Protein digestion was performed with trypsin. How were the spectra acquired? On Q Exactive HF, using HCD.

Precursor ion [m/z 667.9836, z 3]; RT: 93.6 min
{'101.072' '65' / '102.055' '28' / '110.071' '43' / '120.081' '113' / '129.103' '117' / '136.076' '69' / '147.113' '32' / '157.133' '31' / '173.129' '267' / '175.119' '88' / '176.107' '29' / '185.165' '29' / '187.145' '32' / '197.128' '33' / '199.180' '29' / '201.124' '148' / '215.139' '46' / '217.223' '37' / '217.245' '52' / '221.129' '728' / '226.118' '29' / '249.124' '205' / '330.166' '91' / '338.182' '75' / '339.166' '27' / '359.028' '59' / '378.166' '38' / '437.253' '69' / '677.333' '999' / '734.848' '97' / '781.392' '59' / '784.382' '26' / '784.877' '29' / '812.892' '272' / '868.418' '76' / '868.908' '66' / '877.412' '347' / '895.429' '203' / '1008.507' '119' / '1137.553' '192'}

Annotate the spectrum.
y1+ +R = 175.119, y2+ +Y = 338.182, y3+ +V = 437.253, y11++ = 677.333, y12++ +D = 734.848, y13++ +V = 784.382, y14++ +G = 812.892, y15++ +E = 877.412, b2+ +TF = 249.124, b3+ +E = 378.166, y15-NH3++ = 868.908, a2+ = 221.129, internal PQ = 226.118, immonium Q = 101.072, immonium E = 102.055, immonium F = 120.081, immonium Y = 136.076, y13++ M+1 = 784.877

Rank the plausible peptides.
TFEGVDPQTTSMRDVYR, probability 99%

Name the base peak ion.
Peak m/z 677.333 -> y11++: the last 11 residues (PQTTSMRDVYR), charge 2+.

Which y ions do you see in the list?
y1, y2, y3, y11, y12, y13, y14 and y15.

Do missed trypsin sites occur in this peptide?
missed=1; after R13.